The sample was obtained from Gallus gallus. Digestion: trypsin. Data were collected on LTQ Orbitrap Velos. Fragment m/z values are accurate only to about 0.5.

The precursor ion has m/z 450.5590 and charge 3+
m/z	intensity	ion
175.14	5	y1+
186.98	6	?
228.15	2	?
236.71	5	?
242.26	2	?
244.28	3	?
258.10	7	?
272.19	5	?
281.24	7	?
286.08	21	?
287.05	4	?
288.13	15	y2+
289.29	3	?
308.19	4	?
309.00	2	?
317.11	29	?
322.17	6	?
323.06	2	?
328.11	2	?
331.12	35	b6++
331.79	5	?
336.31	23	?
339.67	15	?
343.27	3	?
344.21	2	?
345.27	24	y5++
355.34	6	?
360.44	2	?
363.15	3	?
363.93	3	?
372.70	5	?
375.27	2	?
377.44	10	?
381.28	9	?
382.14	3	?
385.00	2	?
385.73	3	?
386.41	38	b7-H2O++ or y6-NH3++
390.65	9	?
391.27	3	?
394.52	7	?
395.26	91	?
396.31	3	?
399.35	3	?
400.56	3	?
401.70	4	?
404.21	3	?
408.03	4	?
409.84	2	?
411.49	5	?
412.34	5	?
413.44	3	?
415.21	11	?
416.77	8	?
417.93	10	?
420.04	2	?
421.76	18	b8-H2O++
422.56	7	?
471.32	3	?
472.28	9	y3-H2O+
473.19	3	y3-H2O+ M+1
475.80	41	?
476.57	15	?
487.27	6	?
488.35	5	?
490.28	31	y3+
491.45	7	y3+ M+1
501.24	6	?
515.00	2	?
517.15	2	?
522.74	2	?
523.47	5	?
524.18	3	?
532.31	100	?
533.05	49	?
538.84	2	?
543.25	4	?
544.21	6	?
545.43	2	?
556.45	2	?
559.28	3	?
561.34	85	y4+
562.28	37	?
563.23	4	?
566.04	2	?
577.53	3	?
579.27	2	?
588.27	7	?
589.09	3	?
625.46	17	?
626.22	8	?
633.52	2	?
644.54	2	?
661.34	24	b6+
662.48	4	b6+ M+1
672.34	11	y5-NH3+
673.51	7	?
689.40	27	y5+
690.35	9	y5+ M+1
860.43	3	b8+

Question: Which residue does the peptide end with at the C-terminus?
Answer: Arginine (R)

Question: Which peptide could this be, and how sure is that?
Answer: C[+57.0215]KGTDVQAW[+15.9949]IR
Match confidence: 90%

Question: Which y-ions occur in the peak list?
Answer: y1, y2, y3, y4 and y5.

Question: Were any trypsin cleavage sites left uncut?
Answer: Missed sites: 1, after K2.